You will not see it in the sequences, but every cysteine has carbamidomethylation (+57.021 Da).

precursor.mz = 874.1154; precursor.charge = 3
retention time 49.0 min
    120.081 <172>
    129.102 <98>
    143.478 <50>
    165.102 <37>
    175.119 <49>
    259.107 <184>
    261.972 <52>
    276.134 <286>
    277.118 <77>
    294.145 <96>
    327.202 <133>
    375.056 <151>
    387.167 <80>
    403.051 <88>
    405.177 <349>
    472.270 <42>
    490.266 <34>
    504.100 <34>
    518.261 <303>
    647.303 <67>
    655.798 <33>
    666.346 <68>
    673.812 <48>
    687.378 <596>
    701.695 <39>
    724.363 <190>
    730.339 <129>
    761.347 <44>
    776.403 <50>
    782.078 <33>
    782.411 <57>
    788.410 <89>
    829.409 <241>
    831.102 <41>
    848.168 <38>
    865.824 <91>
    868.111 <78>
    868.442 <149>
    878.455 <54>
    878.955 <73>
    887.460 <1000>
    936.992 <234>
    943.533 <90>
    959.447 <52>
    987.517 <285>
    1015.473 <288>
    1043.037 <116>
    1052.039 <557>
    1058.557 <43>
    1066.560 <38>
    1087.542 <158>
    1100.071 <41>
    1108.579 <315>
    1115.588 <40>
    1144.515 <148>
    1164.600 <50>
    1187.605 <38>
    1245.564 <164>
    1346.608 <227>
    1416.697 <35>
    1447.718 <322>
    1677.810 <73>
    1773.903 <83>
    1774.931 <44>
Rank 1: [Acetyl]-SFQIETVPTKPYEDQKPGTSGLR [firm, 99%]
Theoretical neutral mass: 2619.3180 Da | Share of listed intensity explained: 76% | Cleavages seen: 14 of 22 | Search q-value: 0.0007 | Residues the ladder does not order: P8-T9, P11-Y12, Q15-K16, P17-L22
What each peak is:
175.119  y_1 +R
687.378  y_7
943.533  y_9 +QK
472.270  y_9^2
1058.557  y_10 +D
1187.605  y_11 +E
1447.718  y_13 +PY
724.363  y_13^2
788.410  y_14^2 +K
1773.903  y_16 +PT
887.460  y_16^2
936.992  y_17^2 +V
987.517  y_18^2 +T
1052.039  y_19^2 +E
1108.579  y_20^2 +I
782.078  y_21^3 +Q
831.102  y_22^3 +F
277.118  b_2 +[Acetyl]-SF
405.177  b_3 +Q
518.261  b_4 +I
647.303  b_5 +E
1677.810  b_14
878.455  y_16-H2O^2
878.955  y_16-NH3^2
1043.037  y_19-H2O^2
1100.071  y_20-NH3^2
259.107  b_2-H2O
387.167  b_3-H2O
730.339  b_6-H2O
829.409  b_7-H2O
1416.697  b_12-NH3
490.266  a_4
868.111  prec-H2O^3
868.442  prec-NH3^3
276.134  int FQ
327.202  int PTK
761.347  int PYEDQK
120.081  imm. F
782.411  y_21^3 13C

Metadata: Protein cleavage by trypsin. Run on Orbitrap Ascend.